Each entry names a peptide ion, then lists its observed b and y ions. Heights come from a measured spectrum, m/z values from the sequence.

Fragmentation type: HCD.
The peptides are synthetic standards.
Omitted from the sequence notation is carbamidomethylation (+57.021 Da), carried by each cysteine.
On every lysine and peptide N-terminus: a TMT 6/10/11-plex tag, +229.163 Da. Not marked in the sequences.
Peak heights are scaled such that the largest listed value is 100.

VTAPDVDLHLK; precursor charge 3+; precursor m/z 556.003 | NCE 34
(489.360, 100) = y2, (313.713, 84) = y3^2, (376.276, 66) = y1,
(370.255, 46) = y4^2, (927.498, 43) = b7, (713.403, 34) = b5,
(626.419, 33) = y3, (501.323, 31) = b3, (477.303, 24) = y6^2,
(589.324, 22) = b9^2, (1040.583, 20) = b8, (329.239, 10) = b1,
(583.343, 9) = y8^2, (427.768, 8) = y5^2, (430.286, 8) = b2,
(645.866, 5) = b10^2, (669.385, 4) = y10^2, (739.503, 4) = y4,
(812.472, 4) = b6, (854.530, 3) = y5, (618.861, 2) = y9^2

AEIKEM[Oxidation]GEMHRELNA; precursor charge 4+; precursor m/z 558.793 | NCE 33
(515.321, 100) = b5^2, (450.800, 83) = b4^2, (681.871, 65) = b8^2,
(617.349, 46) = b7^2, (639.331, 44) = b12^3, (739.385, 44) = y6,
(715.040, 41) = b14^3, (870.425, 30) = y7, (677.025, 29) = b13^3,
(602.326, 26) = y5, (430.250, 25) = b2, (435.716, 21) = y7^2,
(588.839, 21) = b6^2, (370.196, 20) = y6^2, (204.098, 18) = y2,
(747.391, 16) = b9^2, (596.316, 9) = b11^3, (1056.489, 6) = y9,
(301.207, 2) = b1, (528.748, 2) = y9^2, (544.283, 2) = b10^3,
(999.468, 2) = y8

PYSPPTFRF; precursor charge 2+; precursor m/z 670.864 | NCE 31
(577.318, 100) = b3, (764.409, 61) = y6, (588.324, 39) = b8^2,
(872.472, 37) = b6, (490.286, 31) = b2, (851.441, 27) = y7,
(1014.504, 18) = y8, (1019.540, 16) = b7, (667.356, 8) = y5,
(322.187, 6) = y2, (166.086, 5) = y1, (469.256, 5) = y3

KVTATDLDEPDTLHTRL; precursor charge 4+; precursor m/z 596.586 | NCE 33
(651.887, 100) = b8^2, (537.832, 72) = b6^2, (716.408, 52) = b9^2,
(526.310, 32) = y4, (476.764, 24) = y8^2, (594.374, 19) = b7^2,
(952.521, 17) = y8, (740.441, 15) = y6, (389.251, 12) = y3,
(639.394, 11) = y5, (263.658, 10) = y4^2, (822.448, 10) = b11^2,
(855.468, 10) = y7, (370.724, 7) = y6^2, (429.794, 7) = b4^2,
(480.318, 6) = b5^2, (394.276, 4) = b3^2, (294.218, 3) = b1^2,
(320.200, 3) = y5^2, (288.203, 2) = y2, (343.752, 2) = b2^2,
(428.238, 2) = y7^2, (587.428, 2) = b1, (132.102, 1) = y1,
(541.285, 1) = y9^2, (872.972, 1) = b12^2, (1074.656, 1) = b6,
(1081.564, 1) = y9